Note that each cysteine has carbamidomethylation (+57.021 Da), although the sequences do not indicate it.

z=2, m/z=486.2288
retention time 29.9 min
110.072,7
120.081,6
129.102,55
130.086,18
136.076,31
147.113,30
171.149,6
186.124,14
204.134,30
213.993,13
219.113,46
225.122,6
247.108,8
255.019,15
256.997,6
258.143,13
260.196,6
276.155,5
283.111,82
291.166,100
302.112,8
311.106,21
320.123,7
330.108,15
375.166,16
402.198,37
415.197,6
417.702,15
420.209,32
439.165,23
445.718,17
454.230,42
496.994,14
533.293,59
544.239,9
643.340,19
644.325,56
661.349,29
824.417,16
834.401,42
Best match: M[Oxidation]YQLESGK
ID confidence: 0.99
Mass error: +0.1 ppm
Share of listed intensity explained: 75%
Source protein: TBC1 domain family member 7 (TBC1D7, Q9P0N9)
Residues: 111-118
Protein's organism: Homo sapiens
Measured neutral mass: 970.443 Da
Fragment matches:
110.072,7 unassigned
120.081,6 unassigned
129.102,55 y(1)-H2O
130.086,18 y(1)-NH3
136.076,31 imm(Y)
147.113,30 y(1)
171.149,6 unassigned
186.124,14 y(2)-H2O
204.134,30 y(2)
213.993,13 unassigned
219.113,46 unassigned
225.122,6 unassigned
247.108,8 b(2)-CH4SO
255.019,15 unassigned
256.997,6 unassigned
258.143,13 y(5)-H2O++
260.196,6 unassigned
276.155,5 unassigned
283.111,82 a(2)
291.166,100 y(3)
302.112,8 unassigned
311.106,21 b(2)
320.123,7 unassigned
330.108,15 unassigned
375.166,16 b(3)-CH4SO
402.198,37 y(4)-H2O
415.197,6 unassigned
417.702,15 unassigned
420.209,32 y(4)
439.165,23 b(3)
445.718,17 unassigned
454.230,42 precursor-CH4SO++
496.994,14 unassigned
533.293,59 y(5)
544.239,9 unassigned
643.340,19 y(6)-H2O
644.325,56 y(6)-NH3
661.349,29 y(6)
824.417,16 y(7)
834.401,42 unassigned

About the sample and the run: Origin (species): Homo sapiens. The proteins underwent trypsin digestion. The experiment used HCD for fragmentation.